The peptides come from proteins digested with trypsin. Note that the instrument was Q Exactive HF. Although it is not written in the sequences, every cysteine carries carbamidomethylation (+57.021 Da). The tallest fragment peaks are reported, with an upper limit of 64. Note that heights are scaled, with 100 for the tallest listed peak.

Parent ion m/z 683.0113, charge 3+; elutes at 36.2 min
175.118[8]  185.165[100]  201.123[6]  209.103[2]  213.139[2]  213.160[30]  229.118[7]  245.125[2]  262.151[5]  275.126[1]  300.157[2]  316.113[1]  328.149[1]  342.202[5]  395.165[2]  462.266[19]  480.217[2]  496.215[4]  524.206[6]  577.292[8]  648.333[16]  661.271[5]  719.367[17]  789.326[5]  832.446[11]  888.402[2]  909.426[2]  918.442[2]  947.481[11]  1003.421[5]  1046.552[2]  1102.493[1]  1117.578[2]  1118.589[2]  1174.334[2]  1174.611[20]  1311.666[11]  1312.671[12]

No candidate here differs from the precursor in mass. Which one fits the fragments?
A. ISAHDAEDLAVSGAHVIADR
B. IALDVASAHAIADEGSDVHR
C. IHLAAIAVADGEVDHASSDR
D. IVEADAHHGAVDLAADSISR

D
The matched b and y ions number 2 for A, 1 for B, 1 for C and 14 for D.

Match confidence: confident, 99%
Labelled peaks: [(175.118, "y1"), (262.151, "y2"), (462.266, "y4"), (577.292, "y5"), (648.333, "y6"), (719.367, "y7"), (832.446, "y8"), (947.481, "y9"), (1046.552, "y10"), (1117.578, "y11"), (1174.611, "y12"), (1311.666, "y13"), (213.160, "b2"), (342.202, "b3"), (245.125, "y2-NH3"), (909.426, "y18-NH3 2+"), (185.165, "a2"), (201.123, "int SI"), (209.103, "int AH"), (229.118, "int VE"), (275.126, "int HH"), (300.157, "int VEA"), (316.113, "int EAD"), (395.165, "int ADAH"), (1118.589, "y11 iso1"), (1312.671, "y13 iso1")]